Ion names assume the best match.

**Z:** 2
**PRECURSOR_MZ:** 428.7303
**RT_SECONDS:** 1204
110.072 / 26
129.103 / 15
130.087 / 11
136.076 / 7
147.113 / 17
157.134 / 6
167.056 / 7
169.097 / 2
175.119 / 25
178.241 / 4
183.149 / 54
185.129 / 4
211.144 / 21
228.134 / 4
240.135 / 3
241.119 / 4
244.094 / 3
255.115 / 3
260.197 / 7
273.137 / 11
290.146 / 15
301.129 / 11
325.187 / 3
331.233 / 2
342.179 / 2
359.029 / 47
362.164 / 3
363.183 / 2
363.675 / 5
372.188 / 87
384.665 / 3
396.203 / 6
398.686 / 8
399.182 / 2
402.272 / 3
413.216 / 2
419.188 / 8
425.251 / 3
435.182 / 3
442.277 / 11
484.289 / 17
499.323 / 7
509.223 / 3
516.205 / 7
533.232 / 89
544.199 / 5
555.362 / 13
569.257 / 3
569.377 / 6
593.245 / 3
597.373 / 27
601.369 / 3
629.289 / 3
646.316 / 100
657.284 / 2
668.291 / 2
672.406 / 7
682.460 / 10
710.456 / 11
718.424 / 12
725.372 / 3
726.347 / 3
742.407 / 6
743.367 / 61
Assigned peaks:
- 646.316: y5
- 533.232: y4
- 372.188: y6++
- 743.367: y6
- 183.149: a2
- 175.119: y1
- 211.144: b2
- 290.146: y2
- 419.188: y3
- 516.205: y4-NH3
- 363.675: y6-NH3++
- 726.347: y6-NH3
- 629.289: y5-NH3
- 325.187: int(PLN)
- 569.257: int(PLNED)
- 244.094: int(NE)
- 363.183: y6-H2O++
Sequence: LPLNEDR 0.99
PTMs: none
Theoretical neutral mass: 855.4450 Da
Matched intensity: 56%
Backbone bonds with an ion: 6 of 6
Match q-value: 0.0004
Order not shown by the fragments: none
Likely interfering peptide: INEPAAIK, charge 2, m/z 428.25; its peaks: y1 147.113, b2 228.134, y2 260.197, y3 331.233, y4 402.272, y5 499.323, y7 742.407

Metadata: Sample organism: Moorella thermoacetica ATCC 39073. The sample: strain: ATCC 39073. Protease for the digest: trypsin. Fragment spectra were generated by HCD and measured on Orbitrap Fusion Lumos.